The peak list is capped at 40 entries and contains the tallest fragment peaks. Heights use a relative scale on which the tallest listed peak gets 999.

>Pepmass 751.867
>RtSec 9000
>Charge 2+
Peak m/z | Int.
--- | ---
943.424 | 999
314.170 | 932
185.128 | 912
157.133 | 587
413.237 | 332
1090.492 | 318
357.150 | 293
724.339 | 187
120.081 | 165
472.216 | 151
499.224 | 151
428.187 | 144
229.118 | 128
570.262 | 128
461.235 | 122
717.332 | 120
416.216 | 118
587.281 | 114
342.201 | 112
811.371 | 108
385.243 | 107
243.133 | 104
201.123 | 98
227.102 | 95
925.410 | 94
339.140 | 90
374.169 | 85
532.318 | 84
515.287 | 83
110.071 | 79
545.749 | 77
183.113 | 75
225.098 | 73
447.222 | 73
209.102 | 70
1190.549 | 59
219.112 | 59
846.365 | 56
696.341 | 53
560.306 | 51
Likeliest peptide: ALEVFPEFAAAHSN
Confidence: secure
Next best: nothing close
Cleavages seen: 10 of 13
Order not shown by the fragments: A1-L2, H12-N14
Fragment ions:
imm. H	110.071
imm. F	120.081
a2	157.133
b2	185.128
internal EV-CO	201.123
internal AH	209.102
internal FA	219.112
internal HS	225.098
internal PE	227.102
internal EV	229.118
internal LE	243.133
b3	314.170
y3-H2O	339.140
internal LEV	342.201
y3	357.150
internal FPE	374.169
a4	385.243
b4	413.237
y4	428.187
y9^2+	472.216
y5	499.224
y10^2+	545.749
b5	560.306
y6	570.262
internal PEFAAA	587.281
y7	717.332
y8	846.365
y9-H2O	925.410
y9	943.424
y10	1090.492

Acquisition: The sample was obtained from Homo sapiens. The spectra were recorded with HCD fragmentation.